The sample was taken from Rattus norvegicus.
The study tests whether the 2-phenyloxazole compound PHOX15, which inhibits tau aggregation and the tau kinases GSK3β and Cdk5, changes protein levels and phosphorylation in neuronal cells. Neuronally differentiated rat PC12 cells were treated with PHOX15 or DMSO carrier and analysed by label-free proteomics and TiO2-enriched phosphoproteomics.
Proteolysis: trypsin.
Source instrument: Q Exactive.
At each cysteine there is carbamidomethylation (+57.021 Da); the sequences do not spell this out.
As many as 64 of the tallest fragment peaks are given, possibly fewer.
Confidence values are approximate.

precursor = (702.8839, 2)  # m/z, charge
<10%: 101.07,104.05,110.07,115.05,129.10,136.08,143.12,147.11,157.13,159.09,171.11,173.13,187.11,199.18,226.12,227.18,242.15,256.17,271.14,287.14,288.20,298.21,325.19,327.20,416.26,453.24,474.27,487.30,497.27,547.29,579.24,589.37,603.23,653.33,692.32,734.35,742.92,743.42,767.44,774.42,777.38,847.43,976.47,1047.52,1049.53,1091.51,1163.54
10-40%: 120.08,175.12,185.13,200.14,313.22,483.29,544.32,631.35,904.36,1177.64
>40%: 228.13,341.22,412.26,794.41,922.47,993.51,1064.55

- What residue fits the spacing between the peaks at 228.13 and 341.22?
  The separation is 113.09, consistent with leucine or isoleucine (L/I) at residue mass 113.08.

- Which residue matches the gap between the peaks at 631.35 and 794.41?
  The difference is 163.06, which corresponds to tyrosine (Y), residue mass 163.06.

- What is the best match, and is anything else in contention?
  [+43.0058]-ALIAAQYSGAQIR
ID confidence: 0.90

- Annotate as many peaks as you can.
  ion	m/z
Q immonium	101.07
b1	115.05
Y immonium	136.08
IA-28 internal	157.13
y1	175.12
IA internal	185.13
LI-28 internal	199.18
a2	200.14
LI internal	227.18
b2	228.13
QI internal	242.15
IAA internal	256.17
AAQ internal	271.14
y2	288.20
LIA internal	298.21
a3	313.22
b3	341.22
b4	412.26
y3	416.26
b5	483.29
y4	487.30
y5	544.32
y6	631.35
b7	774.42
y7-17	777.38
y7	794.41
y8	922.47
y9	993.51
y10-17	1047.52
y10	1064.55
y11	1177.64

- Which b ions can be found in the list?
  b1, b2, b3, b4, b5 and b7.

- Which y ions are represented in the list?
  y1, y2, y3, y4, y5, y6, y7, y8, y9, y10 and y11.

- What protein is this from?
  Elongation factor 1-gamma (Eef1g, Q68FR6), residues 18 to 30; number of other genes with the same peptide: 1.

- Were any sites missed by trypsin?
  Count: 0.